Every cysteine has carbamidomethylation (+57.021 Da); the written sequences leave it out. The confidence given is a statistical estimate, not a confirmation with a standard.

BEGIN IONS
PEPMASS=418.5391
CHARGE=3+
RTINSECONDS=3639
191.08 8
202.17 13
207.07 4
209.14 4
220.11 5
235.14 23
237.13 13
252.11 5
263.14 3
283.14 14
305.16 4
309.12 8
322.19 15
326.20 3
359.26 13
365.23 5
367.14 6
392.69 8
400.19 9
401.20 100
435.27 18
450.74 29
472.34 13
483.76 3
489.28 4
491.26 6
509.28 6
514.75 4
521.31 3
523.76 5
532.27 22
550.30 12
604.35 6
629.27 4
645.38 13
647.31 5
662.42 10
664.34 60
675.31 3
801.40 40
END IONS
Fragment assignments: 322.19 = y(2) | 435.27 = y(3) | 550.30 = y(4) | 664.34 = y(5) | 801.40 = y(6) | 401.20 = y(6)^2 | 450.74 = y(7)^2 | 532.27 = y(8)^2 | 191.08 = b(1) | 305.16 = y(2)-NH3 | 647.31 = y(5)-NH3 | 392.69 = y(6)-NH3^2 | 523.76 = y(8)-NH3^2 | 209.14 = int. VH-CO | 235.14 = int. YV-CO | 237.13 = int. VH | 252.11 = int. HN | 263.14 = int. YV | 367.14 = int. HND
Best hit: (carb)-FYVHNDIFR [99%]
Chemical formula: C59H80N16O15 | Calculated monoisotopic mass: 1252.5989 Da | Mass error: -2.7 ppm | Organism: Homo sapiens | Measured neutral mass: 1252.595 Da | Order taken from the database: F8-R9

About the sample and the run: The origin of the sample is Homo sapiens. Conditions of this sample: strain: BT-474; material: cultured breast cancer cells; extract: full proteome, hydrophilic strong anion exchange fractionation; fraction: 16. For digestion, trypsin was used. Ion dissociation was performed by HCD.